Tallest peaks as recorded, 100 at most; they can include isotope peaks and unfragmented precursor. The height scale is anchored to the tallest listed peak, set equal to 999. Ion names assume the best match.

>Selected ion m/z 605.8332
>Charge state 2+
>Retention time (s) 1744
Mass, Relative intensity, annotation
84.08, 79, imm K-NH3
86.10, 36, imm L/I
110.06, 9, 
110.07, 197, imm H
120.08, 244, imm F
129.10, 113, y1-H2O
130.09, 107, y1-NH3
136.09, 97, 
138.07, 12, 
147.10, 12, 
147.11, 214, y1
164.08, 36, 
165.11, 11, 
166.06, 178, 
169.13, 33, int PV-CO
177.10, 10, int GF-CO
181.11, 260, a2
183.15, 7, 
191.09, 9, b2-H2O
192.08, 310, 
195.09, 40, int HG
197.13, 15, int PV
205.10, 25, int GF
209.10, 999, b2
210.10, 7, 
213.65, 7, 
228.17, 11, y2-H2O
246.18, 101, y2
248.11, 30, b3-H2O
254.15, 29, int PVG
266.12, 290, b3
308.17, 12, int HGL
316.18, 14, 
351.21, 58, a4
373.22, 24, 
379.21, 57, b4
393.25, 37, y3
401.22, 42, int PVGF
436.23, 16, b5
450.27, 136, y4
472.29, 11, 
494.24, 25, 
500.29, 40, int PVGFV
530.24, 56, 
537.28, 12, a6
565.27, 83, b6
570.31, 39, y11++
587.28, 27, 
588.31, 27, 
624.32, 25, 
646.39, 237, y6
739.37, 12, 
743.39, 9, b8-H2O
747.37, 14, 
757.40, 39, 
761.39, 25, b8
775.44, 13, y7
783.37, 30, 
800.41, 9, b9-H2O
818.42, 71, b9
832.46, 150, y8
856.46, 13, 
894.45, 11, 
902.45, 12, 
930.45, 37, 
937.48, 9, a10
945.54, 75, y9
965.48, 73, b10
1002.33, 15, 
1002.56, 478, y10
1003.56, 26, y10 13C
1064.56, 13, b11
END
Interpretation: AHGLGEPVGFVK (0.99)
Formula: C56H87N15O15 | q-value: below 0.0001 | Protein: Dihydrolipoyl dehydrogenase (lpdA, A0ACD4B9U1) | Position in protein: 386-397 | Precursor neutral mass: 1209.652 Da

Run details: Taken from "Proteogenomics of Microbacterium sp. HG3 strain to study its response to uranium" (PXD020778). Material from Microbacterium sp. was analysed. Sample conditions: strain: HG3. Proteolytic enzyme: trypsin. Which instrument? Q Exactive HF.